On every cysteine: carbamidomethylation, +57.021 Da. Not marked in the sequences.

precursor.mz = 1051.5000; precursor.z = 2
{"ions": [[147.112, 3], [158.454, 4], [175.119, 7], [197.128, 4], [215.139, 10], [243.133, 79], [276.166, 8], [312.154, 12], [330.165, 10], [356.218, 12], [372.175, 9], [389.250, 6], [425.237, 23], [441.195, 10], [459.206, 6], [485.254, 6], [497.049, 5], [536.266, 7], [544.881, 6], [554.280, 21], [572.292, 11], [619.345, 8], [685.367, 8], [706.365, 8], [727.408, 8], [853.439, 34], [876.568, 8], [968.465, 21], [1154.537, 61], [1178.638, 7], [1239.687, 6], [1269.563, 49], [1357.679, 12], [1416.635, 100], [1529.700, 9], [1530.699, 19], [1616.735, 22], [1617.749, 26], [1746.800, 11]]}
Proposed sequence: ELIESEPPLSDDDYNPLR
Match probability: 90%
Other contenders: nothing close
Modifications: none
Formula: C91H140N22O35
Explained intensity: 34%
Backbone bonds with an ion: 5 of 17
Protein match: Intraflagellar transport protein 122 homolog (daf-10, G5EFW7)
Protein's organism: Caenorhabditis elegans
Observed mass: 2100.985 Da
Explained peaks: 175.119 -> y_1+, 215.139 -> a_2+, 243.133 -> b_2+, 312.154 -> IES-H2O internal, 330.165 -> IES internal, 356.218 -> b_3+, 459.206 -> IESE internal, 485.254 -> b_4+, 554.280 -> b_5-H2O+, 572.292 -> b_5+, 1530.699 -> y_13+, 1617.749 -> y_14+, 1746.800 -> y_15+
Probably co-isolated: IEIESLFDGEDFSETLTR/2 at m/z 1051.00, with 276.166 -> y_2+, 389.250 -> y_3+, 619.345 -> y_5+, 853.439 -> y_7+, 968.465 -> y_8+, 1154.537 -> y_10+, 1269.563 -> y_11+, 1416.635 -> y_12+, 1616.735 -> y_14+

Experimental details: Organism: Caenorhabditis elegans. The enzyme used for digestion was trypsin. The mass spectrometer used for acquisition was Q Exactive.